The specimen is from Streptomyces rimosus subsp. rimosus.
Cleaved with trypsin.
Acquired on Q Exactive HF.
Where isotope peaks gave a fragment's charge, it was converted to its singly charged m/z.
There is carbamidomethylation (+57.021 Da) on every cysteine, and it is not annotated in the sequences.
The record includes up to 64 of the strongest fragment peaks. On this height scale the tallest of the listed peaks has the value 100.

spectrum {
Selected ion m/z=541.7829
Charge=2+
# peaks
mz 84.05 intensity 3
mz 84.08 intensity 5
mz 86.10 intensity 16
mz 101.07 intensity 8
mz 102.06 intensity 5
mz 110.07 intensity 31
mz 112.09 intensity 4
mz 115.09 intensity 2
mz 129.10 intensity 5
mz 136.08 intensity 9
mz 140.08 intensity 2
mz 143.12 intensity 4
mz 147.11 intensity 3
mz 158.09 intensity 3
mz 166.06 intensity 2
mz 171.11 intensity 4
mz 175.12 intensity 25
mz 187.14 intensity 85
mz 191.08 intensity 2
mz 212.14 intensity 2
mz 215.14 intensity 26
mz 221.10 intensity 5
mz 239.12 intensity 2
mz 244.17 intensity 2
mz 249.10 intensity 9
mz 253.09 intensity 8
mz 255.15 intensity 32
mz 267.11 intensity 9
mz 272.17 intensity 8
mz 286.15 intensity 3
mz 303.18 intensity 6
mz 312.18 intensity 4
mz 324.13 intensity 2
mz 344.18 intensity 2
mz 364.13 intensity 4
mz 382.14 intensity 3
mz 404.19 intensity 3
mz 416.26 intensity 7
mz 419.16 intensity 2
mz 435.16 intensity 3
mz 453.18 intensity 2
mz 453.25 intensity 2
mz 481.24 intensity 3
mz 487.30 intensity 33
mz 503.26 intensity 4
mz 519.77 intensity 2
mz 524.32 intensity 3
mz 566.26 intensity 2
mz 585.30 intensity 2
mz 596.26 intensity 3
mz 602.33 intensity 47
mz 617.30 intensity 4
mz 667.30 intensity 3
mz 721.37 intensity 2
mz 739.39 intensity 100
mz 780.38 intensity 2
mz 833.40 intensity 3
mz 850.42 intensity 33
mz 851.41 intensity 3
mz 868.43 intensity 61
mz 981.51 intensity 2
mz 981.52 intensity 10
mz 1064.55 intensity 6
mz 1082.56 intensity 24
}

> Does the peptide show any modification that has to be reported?
No, none.

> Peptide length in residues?
9 residues long.

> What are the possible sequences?
1. TLEHDALQR (very high, 99%)

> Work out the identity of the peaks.
84.05 is E-H2O immonium | 86.10 is L/I immonium | 101.07 is Q immonium | 102.06 is E immonium | 110.07 is H immonium | 112.09 is R-NH3 immonium | 158.09 is y1-NH3 | 175.12 is y1 | 187.14 is a2 | 215.14 is b2 | 239.12 is internal-EH-CO | 249.10 is internal-EH-H2O | 253.09 is internal-HD | 267.11 is internal-EH | 286.15 is y2-NH3 | 303.18 is y2 | 324.13 is internal-HDA | 344.18 is b3 | 364.13 is internal-EHD-H2O | 382.14 is internal-EHD | 416.26 is y3 | 453.18 is internal-EHDA | 453.25 is a4 | 481.24 is b4 | 487.30 is y4 | 585.30 is y5-NH3 | 602.33 is y5 | 667.30 is b6 | 739.39 is y6 | 850.42 is y7-H2O | 851.41 is y7-NH3 | 868.43 is y7 | 981.51 is y8 | 1082.56 is parent

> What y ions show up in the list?
y1, y2, y3, y4, y5, y6, y7 and y8.

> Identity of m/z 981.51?
The ion y8 gives the peak at m/z 981.51; it corresponds to the last 8 residues (LEHDALQR), charge 1+.